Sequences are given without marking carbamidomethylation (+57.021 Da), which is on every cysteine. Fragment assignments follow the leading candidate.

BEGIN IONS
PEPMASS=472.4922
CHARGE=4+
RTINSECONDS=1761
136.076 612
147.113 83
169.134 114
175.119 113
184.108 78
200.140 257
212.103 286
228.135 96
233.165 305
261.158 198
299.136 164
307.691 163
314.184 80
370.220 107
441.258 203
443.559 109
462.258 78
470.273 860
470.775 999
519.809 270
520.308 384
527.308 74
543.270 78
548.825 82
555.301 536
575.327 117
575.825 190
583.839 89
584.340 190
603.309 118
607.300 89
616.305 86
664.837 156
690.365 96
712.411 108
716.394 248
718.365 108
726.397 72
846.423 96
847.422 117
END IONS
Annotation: y_1 (147.11), y_6 (712.41), y_10²⁺ (616.31), y_11²⁺ (664.84), y_11³⁺ (443.56), b_2 (261.16), y_9-NH3²⁺ (543.27), y_10-H2O²⁺ (607.30), a_2 (233.17)
Proposed peptide: IFPNSPEENFSHKVNK (prob. 90%)
Modified residues: none
Molecular formula: C85H127N23O26
Theoretical neutral mass: 1885.9323 Da
Precursor mass error: +3.9 ppm
Share of listed intensity explained: 15%
Cleavages seen: 5 of 15
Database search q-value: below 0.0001
Neutral mass: 1885.940 Da
Order not shown by the fragments: I1-F2, P3-S5, E7-F10, S11-N15
Likely also present: RVGGANYQVPVEVRPSR, 4+, precursor 471.76. Ions: y_1 (175.12), b_4 (370.22), b_5 (441.26), b_6 (555.30), b_7 (718.37), b_8 (846.42)

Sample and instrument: Derived from Burkholderia sp. H5.7(2011). Sample details: strain: SRS-46; genome: SAMN08567954; material: cells; treatment: untreated (no uranium); dose: 0 µM uranium; time: 1 day; medium: 4 M medium with 0.04% yeast extract. Protease: trypsin. MS/MS acquired on Q Exactive.